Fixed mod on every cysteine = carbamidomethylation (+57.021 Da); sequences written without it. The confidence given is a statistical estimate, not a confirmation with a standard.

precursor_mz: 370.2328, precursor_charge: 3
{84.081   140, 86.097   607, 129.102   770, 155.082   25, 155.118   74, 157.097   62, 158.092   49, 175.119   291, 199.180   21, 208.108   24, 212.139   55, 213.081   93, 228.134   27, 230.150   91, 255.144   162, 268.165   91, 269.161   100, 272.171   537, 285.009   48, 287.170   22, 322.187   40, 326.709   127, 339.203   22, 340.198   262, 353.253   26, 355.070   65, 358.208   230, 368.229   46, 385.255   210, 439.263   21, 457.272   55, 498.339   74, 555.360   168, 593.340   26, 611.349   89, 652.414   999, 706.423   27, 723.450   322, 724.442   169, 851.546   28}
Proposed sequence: GSLPKQLLPR (confidence 95%)
Chemical formula: C50H89N15O13 | Monoisotopic mass: 1107.6764 Da | Bonds covered: 5 of 9 | Protein match: DNA helicase (DPMN_170239, A0A9D4ID01) | Protein positions: 2891-2900 | Organism: Dreissena polymorpha | Order not shown by the fragments: G1-L3, P4-Q6
Fragment ions: 86.097 [L/I immonium], 272.171 [y2], 175.119 [y1], 385.255 [y3], 255.144 [y2-NH3], 84.081 [K-NH3 immonium], 230.150 [a3], 611.349 [b6], 498.339 [y4], 158.092 [y1-NH3], 368.229 [y3-NH3], 851.546 [y7], 706.423 [b7-H2O], 593.340 [b6-H2O]

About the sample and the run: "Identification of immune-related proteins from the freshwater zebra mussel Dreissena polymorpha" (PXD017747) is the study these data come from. The material is from Dreissena polymorpha. The digestion used trypsin. Mass spectrometer used: Q Exactive HF.